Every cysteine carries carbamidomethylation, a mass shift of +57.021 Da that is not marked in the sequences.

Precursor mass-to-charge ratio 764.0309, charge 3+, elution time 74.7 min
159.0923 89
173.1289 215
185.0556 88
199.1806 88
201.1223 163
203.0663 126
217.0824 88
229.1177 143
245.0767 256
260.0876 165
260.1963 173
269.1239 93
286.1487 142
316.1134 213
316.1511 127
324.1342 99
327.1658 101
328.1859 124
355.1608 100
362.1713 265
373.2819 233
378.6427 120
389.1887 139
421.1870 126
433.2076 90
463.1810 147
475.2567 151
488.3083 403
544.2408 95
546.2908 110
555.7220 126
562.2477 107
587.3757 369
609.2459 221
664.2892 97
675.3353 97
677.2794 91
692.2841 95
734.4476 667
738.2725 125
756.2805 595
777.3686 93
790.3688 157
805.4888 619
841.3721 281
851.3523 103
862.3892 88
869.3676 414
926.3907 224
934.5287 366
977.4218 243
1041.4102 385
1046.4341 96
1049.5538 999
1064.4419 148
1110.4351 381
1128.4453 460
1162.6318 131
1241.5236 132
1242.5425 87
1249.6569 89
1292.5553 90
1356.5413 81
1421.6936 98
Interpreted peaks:
mz,ion
260.1963,y2
373.2819,y3
488.3083,y4
587.3757,y5
734.4476,y6
805.4888,y7
934.5287,y8
1049.5538,y9
1162.6318,y10
1249.6569,y11
1421.6936,y13
286.1487,b2
609.2459,b4
756.2805,b5
378.6427,b5^2+
869.3676,b6
926.3907,b7
1041.4102,b8
1128.4453,b9
1241.5236,b10
1356.5413,b11
269.1239,b2-NH3
692.2841,b5-CH4SO
738.2725,b5-H2O
851.3523,b6-H2O
862.3892,b7-CH4SO
1064.4419,b9-CH4SO
1110.4351,b9-H2O
555.7220,b9-H2O^2+
1292.5553,b11-CH4SO
841.3721,a6
173.1289,SL-CO internal
185.0556,DS-H2O internal
201.1223,SL internal
203.0663,DS internal
217.0824,DE-CO internal
229.1177,LD internal
245.0767,DE internal
260.0876,GDS internal
316.1134,DEA internal
316.1511,DSL internal
328.1859,VDL internal
362.1713,FVD internal
433.2076,AFVD internal
463.1810,DEAF internal
475.2567,FVDL internal
Possible peptides: {"ERYCM(ox)IGDSLDEAFVDLIK": 0.99}
Mods: oxidation on M5
Molecular formula: C99H156N24O34S2
Precursor mass error: +2.2 ppm
Cleavages seen: 15 of 18
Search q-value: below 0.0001
Protein match: Tropomyosin-1, isoforms 33/34 (Tm1, P49455)
Residues: 265-283
Taxon: Drosophila melanogaster
Observed mass: 2289.071 Da

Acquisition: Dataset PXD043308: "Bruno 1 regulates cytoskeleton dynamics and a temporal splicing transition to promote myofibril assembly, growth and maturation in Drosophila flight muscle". The sample derives from Drosophila melanogaster. The sample: material: flight muscle. The enzyme used for digestion was trypsin. Mass spectrometer: Q Exactive HF. Fragmentation method: HCD.